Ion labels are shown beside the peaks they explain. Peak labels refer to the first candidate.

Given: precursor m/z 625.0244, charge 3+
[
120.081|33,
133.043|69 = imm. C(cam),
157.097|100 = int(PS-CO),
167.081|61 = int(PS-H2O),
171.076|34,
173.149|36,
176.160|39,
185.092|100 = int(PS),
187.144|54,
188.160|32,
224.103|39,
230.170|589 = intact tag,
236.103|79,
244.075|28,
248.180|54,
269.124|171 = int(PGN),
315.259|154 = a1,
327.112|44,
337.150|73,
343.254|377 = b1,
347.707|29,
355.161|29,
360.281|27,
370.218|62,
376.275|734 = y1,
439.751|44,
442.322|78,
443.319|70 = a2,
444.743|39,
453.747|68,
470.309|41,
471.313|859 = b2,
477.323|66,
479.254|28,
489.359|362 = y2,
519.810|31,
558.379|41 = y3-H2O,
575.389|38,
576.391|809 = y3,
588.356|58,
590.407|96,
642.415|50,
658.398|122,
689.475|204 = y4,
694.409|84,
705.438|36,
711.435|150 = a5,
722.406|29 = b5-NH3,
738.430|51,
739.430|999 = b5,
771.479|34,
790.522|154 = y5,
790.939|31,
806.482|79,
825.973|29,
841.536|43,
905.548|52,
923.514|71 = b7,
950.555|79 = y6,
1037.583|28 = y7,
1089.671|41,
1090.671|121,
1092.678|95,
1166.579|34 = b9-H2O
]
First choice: [+229.1629]-IQPGNPSC[+57.0215]TLSLK[+229.1629] (99%)
Mass error: -1.6 ppm | Bond coverage: 10 of 12 | Observed mass: 1872.051 Da | Residues the ladder does not order: P3-N5

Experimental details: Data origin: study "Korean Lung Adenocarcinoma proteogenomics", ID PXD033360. Source organism: Homo sapiens. Conditions of this sample: material: lung tissue; clinical group: never-smoker lung adenocarcinoma without EGFR or ALK alteration; extract: tryptic peptides, high-pH reversed-phase fraction, global proteome; fraction: 18. Protease for the digest: trypsin. These are HCD spectra acquired on Q Exactive.